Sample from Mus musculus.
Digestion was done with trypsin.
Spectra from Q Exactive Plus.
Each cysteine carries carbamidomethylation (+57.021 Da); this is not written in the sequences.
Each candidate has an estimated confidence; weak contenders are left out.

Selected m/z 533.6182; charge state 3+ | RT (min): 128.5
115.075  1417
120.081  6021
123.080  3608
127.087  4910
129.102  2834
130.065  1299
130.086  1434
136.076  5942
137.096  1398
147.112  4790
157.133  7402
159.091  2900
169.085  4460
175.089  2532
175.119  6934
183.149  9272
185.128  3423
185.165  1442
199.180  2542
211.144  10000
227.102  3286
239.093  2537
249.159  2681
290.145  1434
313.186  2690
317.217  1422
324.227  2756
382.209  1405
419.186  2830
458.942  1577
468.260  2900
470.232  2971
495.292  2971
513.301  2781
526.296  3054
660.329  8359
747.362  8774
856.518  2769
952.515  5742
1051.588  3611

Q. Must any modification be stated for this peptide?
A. No, there is none to report.

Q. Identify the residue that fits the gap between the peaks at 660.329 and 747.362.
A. The separation is 87.033, consistent with serine (S) at residue mass 87.032.

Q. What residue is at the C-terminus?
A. Arginine, symbol R.

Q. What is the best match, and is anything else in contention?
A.
1. QALSLPELSGALEDR, 99%

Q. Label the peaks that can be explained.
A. y1 at 175.12 | y2 at 290.15 | b3 at 313.19 | b4-H2O at 382.21 | y3 at 419.19 | b5-H2O at 495.29 | b5 at 513.30 | y6 at 660.33 | y7 at 747.36

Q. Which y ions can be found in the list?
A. y1, y2, y3, y6 and y7.